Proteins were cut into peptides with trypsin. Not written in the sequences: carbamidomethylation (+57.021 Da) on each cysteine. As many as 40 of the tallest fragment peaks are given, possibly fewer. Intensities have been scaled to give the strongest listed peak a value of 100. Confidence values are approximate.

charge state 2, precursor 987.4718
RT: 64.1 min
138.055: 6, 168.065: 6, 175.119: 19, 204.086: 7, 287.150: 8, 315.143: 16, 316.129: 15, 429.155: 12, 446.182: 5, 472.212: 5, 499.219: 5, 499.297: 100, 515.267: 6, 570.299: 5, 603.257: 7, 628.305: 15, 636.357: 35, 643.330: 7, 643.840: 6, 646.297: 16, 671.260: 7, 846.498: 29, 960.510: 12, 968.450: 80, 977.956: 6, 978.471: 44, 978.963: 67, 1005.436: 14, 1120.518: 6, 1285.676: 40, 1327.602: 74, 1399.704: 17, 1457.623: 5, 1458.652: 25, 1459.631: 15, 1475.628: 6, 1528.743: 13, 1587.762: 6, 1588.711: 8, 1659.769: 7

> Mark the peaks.
175.12: y1 +R
499.30: y4 +PNL
636.36: y5 +H
846.50: y7 +PI
1285.68: y11
643.33: y11^2
1399.70: y12 +N
1528.74: y13 +E
1659.77: y14 +M
315.14: b2 +QW
446.18: b3 +M
1475.63: b12
429.16: b3-NH3
671.26: b5-H2O
1457.62: b12-H2O
287.15: a2
978.47: precursor-H2O^2
978.96: precursor-NH3^2

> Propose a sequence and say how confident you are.
QWMENPNNNPIHPNLR
Est. probability: 99%